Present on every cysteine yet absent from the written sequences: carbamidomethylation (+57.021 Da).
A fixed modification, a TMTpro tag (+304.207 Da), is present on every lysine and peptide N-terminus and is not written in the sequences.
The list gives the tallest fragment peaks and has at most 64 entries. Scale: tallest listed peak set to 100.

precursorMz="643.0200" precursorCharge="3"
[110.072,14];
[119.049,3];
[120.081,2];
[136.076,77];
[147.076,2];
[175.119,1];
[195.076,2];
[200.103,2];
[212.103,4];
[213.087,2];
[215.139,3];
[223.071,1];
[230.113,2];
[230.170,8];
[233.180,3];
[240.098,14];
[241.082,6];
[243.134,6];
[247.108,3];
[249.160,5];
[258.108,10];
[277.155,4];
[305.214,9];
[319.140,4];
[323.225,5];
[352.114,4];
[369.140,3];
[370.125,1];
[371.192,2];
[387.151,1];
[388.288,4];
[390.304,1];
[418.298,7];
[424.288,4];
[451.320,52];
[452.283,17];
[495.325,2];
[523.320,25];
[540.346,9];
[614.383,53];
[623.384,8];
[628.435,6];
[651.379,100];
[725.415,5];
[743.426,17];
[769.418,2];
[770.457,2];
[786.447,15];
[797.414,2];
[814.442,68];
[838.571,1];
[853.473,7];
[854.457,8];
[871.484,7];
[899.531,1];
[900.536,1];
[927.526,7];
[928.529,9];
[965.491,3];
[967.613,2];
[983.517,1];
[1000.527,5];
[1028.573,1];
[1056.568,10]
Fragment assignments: 120.081 immonium F; 136.076 immonium Y; 200.103 int AQ; 215.139 int LE-CO; 230.113 int EQ-CO; 240.098 int EQ-H2O; 243.134 int LE; 249.160 int YL-CO; 258.108 int EQ; 277.155 int YL; 305.214 whole tag; 369.140 int EQE-H2O; 371.192 int LEQ; 387.151 int EQE; 424.288 a1; 451.320 y1; 452.283 b1; 495.325 a2; 523.320 b2; 614.383 y2; 623.384 a3; 651.379 b3; 725.415 y3-H2O; 743.426 y3; 786.447 a4; 797.414 b4-NH3; 814.442 b4; 853.473 y4-H2O; 854.457 y4-NH3; 871.484 y4; 899.531 a5; 900.536 a5 13C; 927.526 b5; 1000.527 y5; 1028.573 a6; 1056.568 b6
Peptide call: FAQYLEQEYK [secure]
Chemical formula: C78[13C]14H137N15[15N]4O25
Calculated mass: 1926.0384 Da
Explained intensity: 83%
Cleavages seen: 9 of 9
From protein: Alpha-1,4 glucan phosphorylase (PYGL, A0A9F2R5Y2)
Position in protein: 546-555
Protein's organism: Python bivittatus
Order taken from the database: none

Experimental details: Source organism: Python bivittatus. Enzyme: trypsin. Data acquired on Q Exactive HF-X. Multiply charged fragments may be listed at their singly charged m/z, since the data were charge-deconvoluted.